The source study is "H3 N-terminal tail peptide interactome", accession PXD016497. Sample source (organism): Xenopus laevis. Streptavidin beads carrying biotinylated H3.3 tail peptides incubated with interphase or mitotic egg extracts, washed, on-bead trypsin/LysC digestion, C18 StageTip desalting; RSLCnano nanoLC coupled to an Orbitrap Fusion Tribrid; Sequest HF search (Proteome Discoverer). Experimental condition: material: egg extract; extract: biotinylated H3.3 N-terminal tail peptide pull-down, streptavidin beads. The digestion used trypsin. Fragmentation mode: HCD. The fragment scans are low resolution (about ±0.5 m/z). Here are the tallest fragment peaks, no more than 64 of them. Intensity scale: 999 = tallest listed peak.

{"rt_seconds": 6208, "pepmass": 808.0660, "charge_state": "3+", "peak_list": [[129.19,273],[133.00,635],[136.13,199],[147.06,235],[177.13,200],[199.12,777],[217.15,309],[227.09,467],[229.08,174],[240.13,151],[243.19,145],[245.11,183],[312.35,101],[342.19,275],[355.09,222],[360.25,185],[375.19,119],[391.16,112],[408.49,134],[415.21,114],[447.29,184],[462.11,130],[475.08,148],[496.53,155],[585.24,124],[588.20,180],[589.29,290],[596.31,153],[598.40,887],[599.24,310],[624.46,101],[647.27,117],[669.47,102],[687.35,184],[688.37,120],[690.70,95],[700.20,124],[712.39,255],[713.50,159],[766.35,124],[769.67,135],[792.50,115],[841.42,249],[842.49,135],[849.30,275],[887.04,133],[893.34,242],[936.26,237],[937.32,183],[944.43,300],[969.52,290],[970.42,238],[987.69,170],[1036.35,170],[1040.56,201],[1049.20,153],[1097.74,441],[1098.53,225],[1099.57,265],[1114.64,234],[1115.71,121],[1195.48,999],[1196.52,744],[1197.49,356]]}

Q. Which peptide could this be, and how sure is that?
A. LMDLDVEQLGIPEQEYSCVIK
Reliability: confident, 99%

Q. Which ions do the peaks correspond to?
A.
136.13 Imm-Y
147.06 y(1)
217.15 a(2)
227.09 b(2)-H2O
243.19 y(2)-NH3
245.11 b(2)
342.19 b(3)-H2O or y(3)-NH3
360.25 b(3)
588.20 b(5)
598.40 y(10)^2
687.35 b(6)
712.39 y(6)
841.42 y(7)
842.49 y(7) isotope
944.43 b(8)
969.52 y(8)
1098.53 y(9)
1114.64 b(10)
1115.71 b(10) isotope
1195.48 y(10)
1196.52 y(10) isotope

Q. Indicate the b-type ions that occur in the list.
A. b2, b3, b5, b6, b8 and b10.